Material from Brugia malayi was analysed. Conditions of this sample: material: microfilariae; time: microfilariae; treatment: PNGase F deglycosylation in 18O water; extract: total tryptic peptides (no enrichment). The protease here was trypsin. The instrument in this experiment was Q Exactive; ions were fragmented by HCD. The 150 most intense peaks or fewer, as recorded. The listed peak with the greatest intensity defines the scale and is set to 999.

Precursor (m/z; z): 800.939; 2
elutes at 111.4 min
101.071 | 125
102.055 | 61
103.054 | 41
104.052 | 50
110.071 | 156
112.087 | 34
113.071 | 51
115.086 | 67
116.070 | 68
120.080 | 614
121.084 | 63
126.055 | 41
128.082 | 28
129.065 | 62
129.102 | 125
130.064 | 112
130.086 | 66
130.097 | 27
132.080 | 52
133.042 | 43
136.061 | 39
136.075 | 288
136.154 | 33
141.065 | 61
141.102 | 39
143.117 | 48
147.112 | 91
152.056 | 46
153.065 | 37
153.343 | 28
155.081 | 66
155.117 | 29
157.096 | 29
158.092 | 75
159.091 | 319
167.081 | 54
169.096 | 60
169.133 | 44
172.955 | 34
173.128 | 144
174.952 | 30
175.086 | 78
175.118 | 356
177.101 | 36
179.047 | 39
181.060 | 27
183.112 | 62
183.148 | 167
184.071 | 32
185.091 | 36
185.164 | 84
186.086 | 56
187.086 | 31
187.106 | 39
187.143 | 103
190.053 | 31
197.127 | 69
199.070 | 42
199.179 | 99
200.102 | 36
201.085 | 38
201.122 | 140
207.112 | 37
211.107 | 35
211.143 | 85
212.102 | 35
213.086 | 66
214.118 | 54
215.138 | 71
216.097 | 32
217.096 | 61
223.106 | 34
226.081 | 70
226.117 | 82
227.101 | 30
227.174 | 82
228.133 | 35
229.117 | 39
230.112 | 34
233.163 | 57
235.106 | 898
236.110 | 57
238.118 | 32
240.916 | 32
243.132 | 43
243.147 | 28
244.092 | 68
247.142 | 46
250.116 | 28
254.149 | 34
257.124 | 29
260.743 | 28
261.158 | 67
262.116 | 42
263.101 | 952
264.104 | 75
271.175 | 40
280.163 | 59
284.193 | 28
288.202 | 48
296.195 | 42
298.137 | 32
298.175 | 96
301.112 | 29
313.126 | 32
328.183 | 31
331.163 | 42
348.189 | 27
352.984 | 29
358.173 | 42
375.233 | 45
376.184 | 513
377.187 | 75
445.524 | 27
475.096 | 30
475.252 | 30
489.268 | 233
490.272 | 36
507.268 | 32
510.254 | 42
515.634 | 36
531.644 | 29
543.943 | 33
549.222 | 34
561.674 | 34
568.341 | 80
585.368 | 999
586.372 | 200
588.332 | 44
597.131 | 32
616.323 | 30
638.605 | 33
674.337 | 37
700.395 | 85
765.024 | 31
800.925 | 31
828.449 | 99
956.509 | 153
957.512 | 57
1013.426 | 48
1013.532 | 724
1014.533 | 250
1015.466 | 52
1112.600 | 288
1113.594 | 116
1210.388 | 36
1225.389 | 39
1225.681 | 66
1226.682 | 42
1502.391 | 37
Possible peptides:
1. DFILVGGAQDPLSLR 0.99
Chemical formula: C72H117N19O22 | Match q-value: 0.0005 | Order not shown by the fragments: D1-F2, G7-A8, P11-L12
Interpreted peaks: 175.118 (y1) | 288.202 (y2) | 375.233 (y3) | 585.368 (y5) | 700.395 (y6) | 828.449 (y7) | 956.509 (y9) | 1013.532 (y10) | 507.268 (y10^2+) | 1112.600 (y11) | 1225.681 (y12) | 263.101 (b2) | 376.184 (b3) | 489.268 (b4) | 588.332 (b5) | 158.092 (y1-NH3) | 271.175 (y2-NH3) | 568.341 (y5-NH3) | 358.173 (b3-H2O) | 235.106 (a2) | 348.189 (a3) | 129.065 (int(GA)) | 129.102 (int(VG-CO)) | 157.096 (int(VG)) | 173.128 (int(LS-CO)) | 183.112 (int(LS-H2O)) | 183.148 (int(PL-CO)) | 185.091 (int(DP-CO)) | 186.086 (int(GGA)) | 199.179 (int(IL-CO)) | 200.102 (int(AQ)) | 201.122 (int(LS)) | 211.143 (int(PL)) | 213.086 (int(DP)) | 214.118 (int(VGG)) | 216.097 (int(QD-CO)) | 227.174 (int(IL)) | 233.163 (int(FI-CO)) | 244.092 (int(QD)) | 257.124 (int(GAQ)) | 261.158 (int(FI)) | 280.163 (int(PLS-H2O)) | 298.175 (int(PLS)) | 101.071 (immonium Q) | 112.087 (immonium R-NH3) | 120.080 (immonium F) | 121.084 (immonium F isotope) | 236.110 (a2 isotope) | 264.104 (b2 isotope) | 377.187 (b3 isotope) | 490.272 (b4 isotope) | 586.372 (y5 isotope) | 957.512 (y9 isotope) | 1014.533 (y10 isotope) | 1113.594 (y11 isotope) | 1226.682 (y12 isotope)